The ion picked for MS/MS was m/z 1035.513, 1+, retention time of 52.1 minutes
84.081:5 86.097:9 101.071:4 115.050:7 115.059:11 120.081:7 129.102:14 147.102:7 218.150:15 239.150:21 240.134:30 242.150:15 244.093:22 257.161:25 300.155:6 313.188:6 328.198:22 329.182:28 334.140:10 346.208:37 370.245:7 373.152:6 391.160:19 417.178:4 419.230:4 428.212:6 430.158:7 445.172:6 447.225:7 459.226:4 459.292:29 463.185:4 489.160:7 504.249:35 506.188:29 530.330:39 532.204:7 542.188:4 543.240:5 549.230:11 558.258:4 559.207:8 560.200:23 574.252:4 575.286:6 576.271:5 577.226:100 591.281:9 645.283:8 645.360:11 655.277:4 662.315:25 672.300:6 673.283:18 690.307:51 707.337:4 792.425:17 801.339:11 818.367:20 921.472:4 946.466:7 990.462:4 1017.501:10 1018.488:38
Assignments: 218.15 is y2; 346.21 is y3; 459.29 is y4; 530.33 is y5; 645.36 is y6; 792.43 is y7; 921.47 is y8; 244.09 is b2; 391.16 is b3; 506.19 is b4; 577.23 is b5; 690.31 is b6; 818.37 is b7; 946.47 is b8; 328.20 is y3-H2O; 489.16 is b4-NH3; 560.20 is b5-NH3; 672.30 is b6-H2O; 673.28 is b6-NH3; 801.34 is b7-NH3; 549.23 is a5; 662.32 is a6; 1017.50 is precursor-H2O; 1018.49 is precursor-NH3; 242.15 is IQ internal; 257.16 is QK internal; 300.16 is DAI internal; 313.19 is AIQ internal; 334.14 is FDA internal; 370.25 is IQK internal; 428.21 is DAIQ internal; 447.23 is FDAI internal; 463.19 is EFDA internal; 84.08 is imm K-NH3; 86.10 is imm L/I; 101.07 is imm Q; 120.08 is imm F
Proposed sequence: NEFDAIQKA (confident, 99%)
Formula: C45H70N12O16
Monoisotopic mass: 1034.5033 Da
Intensity explained: 73%
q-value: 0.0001
Protein match: Separin (ESPL1, Q14674)
Protein positions: 1755-1763
Organism: Homo sapiens

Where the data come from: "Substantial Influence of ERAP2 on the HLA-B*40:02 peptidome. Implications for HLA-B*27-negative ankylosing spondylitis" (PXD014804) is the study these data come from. Species: Homo sapiens. Conditions of this sample: strain: HMy2.C1R transfected with HLA-B*40:02; material: B lymphoblastoid cells; extract: HLA class I-bound peptides (W6/32 immunoaffinity, acid elution). The peptides were measured without protease digestion. MS/MS on Q Exactive, fragmentation by HCD.